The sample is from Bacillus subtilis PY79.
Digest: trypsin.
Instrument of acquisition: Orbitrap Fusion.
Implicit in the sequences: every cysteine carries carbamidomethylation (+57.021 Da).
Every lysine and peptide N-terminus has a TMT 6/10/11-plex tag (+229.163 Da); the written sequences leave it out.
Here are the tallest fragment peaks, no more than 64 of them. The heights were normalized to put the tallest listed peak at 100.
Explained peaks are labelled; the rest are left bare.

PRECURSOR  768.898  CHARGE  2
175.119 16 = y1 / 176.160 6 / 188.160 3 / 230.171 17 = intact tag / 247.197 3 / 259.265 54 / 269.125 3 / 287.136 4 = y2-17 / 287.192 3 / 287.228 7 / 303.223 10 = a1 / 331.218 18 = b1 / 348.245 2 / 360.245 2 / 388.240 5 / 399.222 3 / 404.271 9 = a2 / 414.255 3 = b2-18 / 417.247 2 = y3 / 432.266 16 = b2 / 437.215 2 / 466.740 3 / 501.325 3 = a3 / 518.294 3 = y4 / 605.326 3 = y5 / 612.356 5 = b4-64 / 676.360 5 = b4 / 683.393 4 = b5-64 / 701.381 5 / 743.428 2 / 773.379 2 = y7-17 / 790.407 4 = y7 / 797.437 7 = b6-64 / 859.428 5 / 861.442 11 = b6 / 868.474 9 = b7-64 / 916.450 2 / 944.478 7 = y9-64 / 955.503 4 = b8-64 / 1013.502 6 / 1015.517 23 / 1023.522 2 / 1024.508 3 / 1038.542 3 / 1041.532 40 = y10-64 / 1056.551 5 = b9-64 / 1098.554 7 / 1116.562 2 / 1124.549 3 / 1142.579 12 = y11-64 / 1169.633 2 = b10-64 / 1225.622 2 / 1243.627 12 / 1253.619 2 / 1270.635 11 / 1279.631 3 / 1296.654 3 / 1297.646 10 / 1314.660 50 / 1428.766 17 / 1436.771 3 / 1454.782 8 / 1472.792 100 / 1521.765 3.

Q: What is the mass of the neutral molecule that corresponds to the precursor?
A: With 1.00728 as the proton mass, (m/z − 1.00728) × 2 = 1535.781 Da.

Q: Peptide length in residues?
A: It contains 12 residues.

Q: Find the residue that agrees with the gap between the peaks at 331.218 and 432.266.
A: Spacing 101.048 -> threonine (T), residue mass 101.048.

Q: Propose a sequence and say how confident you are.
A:
#1 TTPM[+15.9949]ANASTIER | 0.99